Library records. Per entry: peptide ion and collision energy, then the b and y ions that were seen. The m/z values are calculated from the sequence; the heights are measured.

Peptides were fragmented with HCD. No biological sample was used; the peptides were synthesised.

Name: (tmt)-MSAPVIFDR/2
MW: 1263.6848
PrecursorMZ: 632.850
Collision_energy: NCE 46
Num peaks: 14
175.119 100 y1+
290.146 7 y2+
361.211 31 b1+
437.214 7 y3+
448.243 45 b2+
519.280 92 b3+
550.298 6 y4+
616.333 20 b4+
649.367 2 y5+
715.401 30 b5+
746.420 9 y6+
817.457 4 y7+
828.485 3 b6+
904.489 7 y8+

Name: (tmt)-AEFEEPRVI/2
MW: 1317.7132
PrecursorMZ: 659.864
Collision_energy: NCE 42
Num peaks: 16
132.102 3 y1+
231.170 9 y2+
301.207 23 b1+
387.271 3 y3+
430.250 39 b2+
484.324 100 y4+
544.782 10 b7++
577.318 23 b3+
594.317 1 b8++
613.367 7 y5+
706.361 41 b4+
742.409 2 y6+
835.404 31 b5+
889.478 6 y7+
932.456 2 b6+
1018.520 3 y8+

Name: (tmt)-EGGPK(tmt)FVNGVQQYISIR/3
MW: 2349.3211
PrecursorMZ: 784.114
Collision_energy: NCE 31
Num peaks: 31
175.119 100 y1+
288.203 6 y2+
359.213 44 b1+
375.235 22 y3+
416.234 9 b2+
464.287 45 b5++
473.256 7 b3+
488.319 12 y4+
537.821 60 b6++
587.355 99 b7++
644.377 82 b8++
651.382 22 y5+
672.887 54 b9++
712.388 5 y12++
722.422 89 b10++
779.441 74 y6+
786.451 60 b11++
850.480 66 b12++
907.500 47 y7+
932.012 65 b13++
939.544 17 y14++
968.054 13 y15++
988.554 48 b14++
996.565 61 y16++
1006.568 14 y8+
1032.070 21 b15++
1063.589 51 y9+
1088.612 49 b16++
1177.632 71 y10+
1276.701 22 y11+
1423.769 11 y12+

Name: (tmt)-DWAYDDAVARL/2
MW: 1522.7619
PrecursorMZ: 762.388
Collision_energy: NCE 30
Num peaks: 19
288.203 4 y2+
345.197 64 b1+
359.240 5 y3+
458.309 3 y4+
529.346 100 y5+
531.276 27 b2+
602.314 28 b3+
644.373 63 y6+
696.841 28 b10++
759.400 9 y7+
765.377 12 b4+
880.404 50 b5+
922.463 12 y8+
993.500 12 y9+
995.431 64 b6+
1066.468 30 b7+
1165.536 12 b8+
1179.579 24 y10+
1236.573 6 b9+

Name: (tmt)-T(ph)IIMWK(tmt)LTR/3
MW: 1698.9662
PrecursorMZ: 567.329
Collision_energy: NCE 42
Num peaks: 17
175.119 100 y1+
276.167 11 y2+
373.758 6 y4++
389.251 13 y3+
411.184 18 b1+
466.798 20 y5++
524.268 3 b2+
532.318 42 y6++
588.860 44 y7++
637.352 12 b3+
645.402 33 y8++
656.369 10 b6++
746.509 5 y4+
768.393 5 b4+
932.588 11 y5+
1063.628 13 y6+
1176.712 7 y7+

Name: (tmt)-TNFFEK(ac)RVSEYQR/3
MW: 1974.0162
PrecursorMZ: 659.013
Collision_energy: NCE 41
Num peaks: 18
175.119 100 y1+
303.178 8 y2+
331.218 21 b1+
445.261 66 b2+
466.241 43 y3+
554.299 45 y8++
592.329 73 b3+
595.283 11 y4+
597.827 19 b7++
682.315 58 y5+
690.877 10 b9++
739.398 35 b4+
755.399 32 b10++
765.889 4 y11++
781.384 45 y6+
836.930 4 b11++
868.440 36 b5+
900.960 11 b12++

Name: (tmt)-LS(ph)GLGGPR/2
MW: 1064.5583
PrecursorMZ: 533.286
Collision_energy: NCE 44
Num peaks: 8
175.119 100 y1+
272.172 23 y2+
329.193 14 y3+
343.254 51 b1+
386.215 28 y4+
499.299 8 y5+
556.320 45 y6+
567.274 4 b3+

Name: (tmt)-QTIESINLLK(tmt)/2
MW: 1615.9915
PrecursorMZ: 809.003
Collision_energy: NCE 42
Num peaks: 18
358.229 100 b1+
376.276 98 y1+
459.276 84 b2+
489.360 45 y2+
572.361 34 b3+
602.444 20 y3+
701.403 59 b4+
716.487 28 y4+
788.435 52 b5+
829.571 8 y5+
901.519 13 b6+
916.603 11 y6+
1015.562 33 b7+
1045.646 8 y7+
1128.646 10 b8+
1158.729 3 y8+
1241.730 2 b9+
1259.777 5 y9+

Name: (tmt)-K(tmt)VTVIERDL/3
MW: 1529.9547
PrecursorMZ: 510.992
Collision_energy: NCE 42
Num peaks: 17
132.102 15 y1+
247.129 10 y2+
294.218 36 b1++
343.752 24 b2++
394.276 100 b3++
403.230 27 y3+
443.810 99 b4++
500.352 55 b5++
532.273 15 y4+
564.873 33 b6++
587.428 7 b1+
645.357 15 y5+
744.425 12 y6+
787.544 6 b3+
845.473 14 y7+
886.613 5 b4+
944.541 13 y8+

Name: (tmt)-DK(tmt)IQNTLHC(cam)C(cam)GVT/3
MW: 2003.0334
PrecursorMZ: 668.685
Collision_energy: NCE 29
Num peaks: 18
110.071 29 immonium H
120.066 4 y1+
219.134 2 y2+
345.197 7 b1+
351.731 4 b2++
408.273 7 b3++
436.186 4 y4+
472.302 9 b4++
529.324 18 b5++
579.848 60 b6++
636.390 100 b7++
704.919 58 b8++
733.276 7 y6+
784.935 11 b9++
864.950 4 b10++
893.461 9 b11++
942.995 2 b12++
1271.772 4 b7+

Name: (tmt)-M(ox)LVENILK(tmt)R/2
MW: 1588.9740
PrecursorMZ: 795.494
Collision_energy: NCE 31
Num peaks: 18
175.119 100 y1+
377.206 44 b1+
436.798 29 y5++
490.290 26 b2+
532.377 13 y2+
550.853 4 y7++
589.358 20 b3+
607.395 22 y8++
645.461 19 y3+
708.438 18 b8++
718.401 37 b4+
832.444 10 b5+
872.588 61 y5+
945.528 12 b6+
1001.630 55 y6+
1100.699 52 y7+
1213.783 77 y8+
1415.870 27 b8+

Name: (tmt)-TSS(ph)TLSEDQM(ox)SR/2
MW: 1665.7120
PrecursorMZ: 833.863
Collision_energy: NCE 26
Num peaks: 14
175.119 34 y1+
262.151 16 y2+
331.218 50 b1+
409.186 7 y3+
418.250 31 b2+
537.245 100 y4+
585.248 10 b3+
652.272 19 y5+
799.380 21 b5+
868.346 37 y7+
981.431 8 y8+
1015.455 16 b7+
1082.478 24 y9+
1130.482 33 b8+

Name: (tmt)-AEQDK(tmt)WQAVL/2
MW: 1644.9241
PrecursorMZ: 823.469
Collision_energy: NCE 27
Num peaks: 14
301.207 5 b1+
430.250 6 b2+
515.800 4 b5++
558.308 2 b3+
608.848 8 y8++
672.869 33 b7++
673.335 27 b4+
708.388 59 b8++
757.922 100 b9++
973.603 10 y6+
1030.593 1 b5+
1088.630 1 y7+
1216.689 3 y8+
1345.731 1 y9+